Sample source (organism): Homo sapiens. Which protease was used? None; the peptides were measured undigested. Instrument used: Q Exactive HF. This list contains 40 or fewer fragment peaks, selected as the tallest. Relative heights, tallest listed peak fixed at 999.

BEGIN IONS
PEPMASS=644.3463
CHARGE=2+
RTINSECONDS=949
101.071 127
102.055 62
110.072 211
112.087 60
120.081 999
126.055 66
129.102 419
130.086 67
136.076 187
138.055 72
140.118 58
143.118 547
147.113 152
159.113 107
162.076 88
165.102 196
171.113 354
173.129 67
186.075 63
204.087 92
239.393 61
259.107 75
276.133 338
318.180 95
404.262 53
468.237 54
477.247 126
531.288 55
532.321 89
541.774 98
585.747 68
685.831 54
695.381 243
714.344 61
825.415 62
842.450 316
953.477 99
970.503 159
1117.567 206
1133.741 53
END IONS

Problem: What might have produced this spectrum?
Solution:
1. AVFQFYQRTK (99%)

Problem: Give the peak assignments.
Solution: 120.08 is Imm-F, 143.12 is a2, 129.10 is y1-H2O, 171.11 is b2, 276.13 is internal FQ, 842.45 is y6, 695.38 is y5, 1117.57 is y8, 136.08 is Imm-Y, 970.50 is y7, 147.11 is y1, 101.07 is Imm-Q, 477.25 is y7-NH3^2, 953.48 is y7-NH3, 318.18 is b3, 532.32 is y4, 130.09 is y1-NH3, 825.42 is y6-NH3, 112.09 is Imm-R-NH3, 404.26 is y3

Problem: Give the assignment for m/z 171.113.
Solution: The peak at m/z 171.113 is assigned to b2, which represents the first 2 residues (AV), charge 1+.

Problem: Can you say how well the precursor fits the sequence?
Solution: Theory gives m/z 644.3459; the error is then +0.7 ppm.

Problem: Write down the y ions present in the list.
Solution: y1, y3, y4, y5, y6, y7 and y8.

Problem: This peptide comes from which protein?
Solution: Dual specificity protein phosphatase 23 (DUSP23, Q9BVJ7), residues 141 to 150.